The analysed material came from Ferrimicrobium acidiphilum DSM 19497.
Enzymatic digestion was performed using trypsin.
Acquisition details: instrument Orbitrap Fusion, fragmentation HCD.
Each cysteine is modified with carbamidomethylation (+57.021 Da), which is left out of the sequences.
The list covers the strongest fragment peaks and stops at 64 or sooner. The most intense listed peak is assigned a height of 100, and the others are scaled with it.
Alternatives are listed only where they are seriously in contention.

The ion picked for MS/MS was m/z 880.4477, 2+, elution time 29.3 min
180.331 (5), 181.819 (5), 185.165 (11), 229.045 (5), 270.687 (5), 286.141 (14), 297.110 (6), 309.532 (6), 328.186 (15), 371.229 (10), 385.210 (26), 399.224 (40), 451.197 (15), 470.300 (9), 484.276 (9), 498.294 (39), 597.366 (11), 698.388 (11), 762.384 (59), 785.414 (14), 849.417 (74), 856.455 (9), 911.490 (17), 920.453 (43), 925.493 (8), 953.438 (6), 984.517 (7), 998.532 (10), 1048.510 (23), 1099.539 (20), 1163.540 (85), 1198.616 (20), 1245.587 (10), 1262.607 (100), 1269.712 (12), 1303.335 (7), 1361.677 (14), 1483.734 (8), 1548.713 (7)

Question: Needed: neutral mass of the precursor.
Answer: Evaluating 2 × (m/z − 1.00728) gives 1758.881 Da.

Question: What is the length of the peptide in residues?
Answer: 16 residues.

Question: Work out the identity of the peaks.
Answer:
1262.607,y11
1163.540,y10
849.417,y7
762.384,y6
920.453,y8
399.224,b4
498.294,b5
385.210,DAVV internal
1048.510,y9
1099.539,y10-CH4SO
1198.616,y11-CH4SO
911.490,b9
451.197,y3
328.186,b3
1361.677,y12
286.141,DAV internal
785.414,y7-CH4SO
185.165,a2
597.366,b6
698.388,y6-CH4SO
1245.587,y11-NH3
371.229,a4
470.300,a5
856.455,y8-CH4SO
984.517,y9-CH4SO

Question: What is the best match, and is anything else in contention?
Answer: VIDAVVDQASPTLEM(+15.99)R
Certainty: confident
Competing matches: none found

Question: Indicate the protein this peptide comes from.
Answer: Putative methyltransferase YcgJ (ycgJ, A0A0D8FXX4), residues 34 to 49.

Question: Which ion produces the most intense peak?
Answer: That's y11 at m/z 1262.607, in other words the last 11 residues (VDQASPTLEMR), charge 1+.

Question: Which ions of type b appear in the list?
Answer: b3, b4, b5, b6 and b9.

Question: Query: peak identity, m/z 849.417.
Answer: The ion y7 accounts for m/z 849.417: the last 7 residues (SPTLEMR), charge 1+.